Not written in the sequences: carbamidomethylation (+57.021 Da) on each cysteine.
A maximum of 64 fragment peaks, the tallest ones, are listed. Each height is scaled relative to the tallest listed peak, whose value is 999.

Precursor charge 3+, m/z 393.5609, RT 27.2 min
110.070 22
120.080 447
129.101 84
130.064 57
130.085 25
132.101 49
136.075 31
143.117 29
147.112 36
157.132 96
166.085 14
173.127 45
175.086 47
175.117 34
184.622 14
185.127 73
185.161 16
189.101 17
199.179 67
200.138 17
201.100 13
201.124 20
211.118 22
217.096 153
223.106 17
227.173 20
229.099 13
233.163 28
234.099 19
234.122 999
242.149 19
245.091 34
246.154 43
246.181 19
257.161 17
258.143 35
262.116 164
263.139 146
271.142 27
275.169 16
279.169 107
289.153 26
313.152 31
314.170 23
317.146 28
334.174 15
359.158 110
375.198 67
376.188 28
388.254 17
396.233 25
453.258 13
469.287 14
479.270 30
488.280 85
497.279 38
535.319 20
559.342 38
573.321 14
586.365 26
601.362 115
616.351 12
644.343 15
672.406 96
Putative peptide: ARPATFFIQK (95%)
Calculated mass: 1177.6608 Da | Mass error: +0.1 ppm | Explained intensity: 21% | Order not fixed by the main ion series: A1-A4
Interpreted peaks:
110.070 22 n/a
120.080 447 imm. F
129.101 84 y1-H2O
130.064 57 n/a
130.085 25 y1-NH3
132.101 49 n/a
136.075 31 n/a
143.117 29 n/a
147.112 36 y1
157.132 96 n/a
166.085 14 n/a
173.127 45 n/a
175.086 47 n/a
175.117 34 n/a
184.622 14 n/a
185.127 73 n/a
185.161 16 n/a
189.101 17 n/a
199.179 67 n/a
200.138 17 n/a
201.100 13 n/a
201.124 20 n/a
211.118 22 b2-NH3
217.096 153 n/a
223.106 17 n/a
227.173 20 n/a
229.099 13 n/a
233.163 28 n/a
234.099 19 n/a
234.122 999 n/a
242.149 19 n/a
245.091 34 n/a
246.154 43 n/a
246.181 19 n/a
257.161 17 y2-H2O
258.143 35 y2-NH3
262.116 164 n/a
263.139 146 n/a
271.142 27 n/a
275.169 16 y2
279.169 107 n/a
289.153 26 n/a
313.152 31 n/a
314.170 23 n/a
317.146 28 n/a
334.174 15 n/a
359.158 110 n/a
375.198 67 n/a
376.188 28 n/a
388.254 17 y3
396.233 25 b4
453.258 13 n/a
469.287 14 a5
479.270 30 b5-H2O
488.280 85 n/a
497.279 38 b5
535.319 20 y4
559.342 38 n/a
573.321 14 n/a
586.365 26 n/a
601.362 115 n/a
616.351 12 a6
644.343 15 b6
672.406 96 n/a

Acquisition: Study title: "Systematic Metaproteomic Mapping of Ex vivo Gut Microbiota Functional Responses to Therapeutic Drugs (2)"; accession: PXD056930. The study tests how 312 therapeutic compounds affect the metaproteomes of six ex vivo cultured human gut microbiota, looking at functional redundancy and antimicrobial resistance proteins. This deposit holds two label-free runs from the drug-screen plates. Conditions of this sample: organism: human gut metagenome; material: feces (ex vivo cultured gut microbiota). The protease used was trypsin. Spectra were recorded on Orbitrap Exploris 480 using HCD fragmentation.